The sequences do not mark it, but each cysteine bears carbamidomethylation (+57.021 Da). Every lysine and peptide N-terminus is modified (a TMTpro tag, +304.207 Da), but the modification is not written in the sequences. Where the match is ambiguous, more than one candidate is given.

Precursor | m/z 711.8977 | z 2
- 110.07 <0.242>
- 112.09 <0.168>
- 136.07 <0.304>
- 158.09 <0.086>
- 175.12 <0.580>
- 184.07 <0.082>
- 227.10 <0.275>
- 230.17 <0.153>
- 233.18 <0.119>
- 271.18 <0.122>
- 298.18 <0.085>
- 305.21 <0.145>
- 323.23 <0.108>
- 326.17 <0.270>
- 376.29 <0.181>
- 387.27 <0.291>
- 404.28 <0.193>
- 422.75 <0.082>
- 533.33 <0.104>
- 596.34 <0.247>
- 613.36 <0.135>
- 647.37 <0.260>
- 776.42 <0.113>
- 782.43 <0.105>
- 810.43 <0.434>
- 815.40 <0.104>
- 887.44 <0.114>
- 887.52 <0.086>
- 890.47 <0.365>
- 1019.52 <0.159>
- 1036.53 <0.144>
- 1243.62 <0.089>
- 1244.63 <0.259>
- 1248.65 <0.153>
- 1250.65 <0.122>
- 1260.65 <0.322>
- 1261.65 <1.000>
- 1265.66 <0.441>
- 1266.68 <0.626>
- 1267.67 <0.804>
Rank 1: VENYPEVIR
Estimated confidence: very strong, 99%
Elemental formula: C58[13C]7H104N14[15N]2O19
Error: -2.2 ppm
Explained intensity: 45%
Backbone bonds with an ion: 6 of 8
Protein match: Exportin-7 (XPO7, Q9UIA9)
Location: 349-357
Precursor neutral mass: 1421.781 Da
Residues whose order the peaks leave open: P5-E6, V7-I8
Assigned peaks:
- 110.07 <0.242> <n/a>
- 112.09 <0.168> <R-NH3 immonium>
- 136.07 <0.304> <Y immonium>
- 158.09 <0.086> <y1-NH3>
- 175.12 <0.580> <y1>
- 184.07 <0.082> <n/a>
- 227.10 <0.275> <n/a>
- 230.17 <0.153> <n/a>
- 233.18 <0.119> <n/a>
- 271.18 <0.122> <y2-NH3>
- 298.18 <0.085> <y5-H2O^2>
- 305.21 <0.145> <intact tag>
- 323.23 <0.108> <n/a>
- 326.17 <0.270> <PEV internal>
- 376.29 <0.181> <a1>
- 387.27 <0.291> <y3>
- 404.28 <0.193> <b1>
- 422.75 <0.082> <n/a>
- 533.33 <0.104> <b2>
- 596.34 <0.247> <y5-NH3>
- 613.36 <0.135> <y5>
- 647.37 <0.260> <b3>
- 776.42 <0.113> <y6>
- 782.43 <0.105> <n/a>
- 810.43 <0.434> <b4>
- 815.40 <0.104> <n/a>
- 887.44 <0.114> <n/a>
- 887.52 <0.086> <n/a>
- 890.47 <0.365> <y7>
- 1019.52 <0.159> <y8>
- 1036.53 <0.144> <b6>
- 1243.62 <0.089> <n/a>
- 1244.63 <0.259> <n/a>
- 1248.65 <0.153> <n/a>
- 1250.65 <0.122> <n/a>
- 1260.65 <0.322> <n/a>
- 1261.65 <1.000> <n/a>
- 1265.66 <0.441> <n/a>
- 1266.68 <0.626> <n/a>
- 1267.67 <0.804> <n/a>

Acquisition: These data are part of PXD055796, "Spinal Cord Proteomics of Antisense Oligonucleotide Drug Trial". Species sampled: Homo sapiens. The sample: run type: fraction series; material: spinal cord tissue; extract: high-pH reversed-phase peptide fraction; fraction: 60. Proteolysis: trypsin. Instrument: Orbitrap Astral (fragmentation by HCD).